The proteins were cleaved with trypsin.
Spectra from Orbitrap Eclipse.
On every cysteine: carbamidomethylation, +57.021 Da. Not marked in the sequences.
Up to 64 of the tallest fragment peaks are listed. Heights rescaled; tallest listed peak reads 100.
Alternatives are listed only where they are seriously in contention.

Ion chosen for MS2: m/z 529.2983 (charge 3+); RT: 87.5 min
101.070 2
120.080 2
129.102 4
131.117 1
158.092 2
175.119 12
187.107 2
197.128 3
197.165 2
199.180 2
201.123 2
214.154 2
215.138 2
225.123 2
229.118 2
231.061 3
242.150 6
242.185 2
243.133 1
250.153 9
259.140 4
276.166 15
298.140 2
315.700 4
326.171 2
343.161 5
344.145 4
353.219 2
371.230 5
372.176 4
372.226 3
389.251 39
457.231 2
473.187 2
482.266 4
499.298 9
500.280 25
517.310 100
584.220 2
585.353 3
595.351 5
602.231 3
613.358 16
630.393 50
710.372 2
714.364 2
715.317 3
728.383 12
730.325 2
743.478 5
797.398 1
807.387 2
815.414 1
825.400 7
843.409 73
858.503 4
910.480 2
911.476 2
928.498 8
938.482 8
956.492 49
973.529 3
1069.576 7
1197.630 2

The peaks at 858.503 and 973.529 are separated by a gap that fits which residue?
With a residue mass of 115.027, aspartate (D) matches the gap of 115.026.

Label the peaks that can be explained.
175.119,y1
276.166,y2
389.251,y3
517.310,y4
630.393,y5
315.700,y5²⁺
743.478,y6
858.503,y7
973.529,y8
242.185,b2
371.230,b3
613.358,b5
728.383,b6
843.409,b7
956.492,b8
1069.576,b9
1197.630,b10
158.092,y1-NH3
259.140,y2-NH3
372.226,y3-NH3
499.298,y4-H2O
250.153,y4-H2O²⁺
353.219,b3-H2O
595.351,b5-H2O
710.372,b6-H2O
825.400,b7-H2O
938.482,b8-H2O
815.414,a7
928.498,a8
197.128,int. LT-H2O
201.123,int. ID-CO
214.154,int. LQ-CO
215.138,int. LT
225.123,int. LE-H2O
229.118,int. ID
231.061,int. DD
242.150,int. LQ
243.133,int. LE
344.145,int. IDD
372.176,int. LEE
457.231,int. IDDL
473.187,int. EIDD
101.070,imm Q

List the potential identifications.
KLEEIDDLLQLTR
Estimated confidence: near certain, 99%

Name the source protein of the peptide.
MAG1 (MAG1, S8F4K6), residues 273 to 285.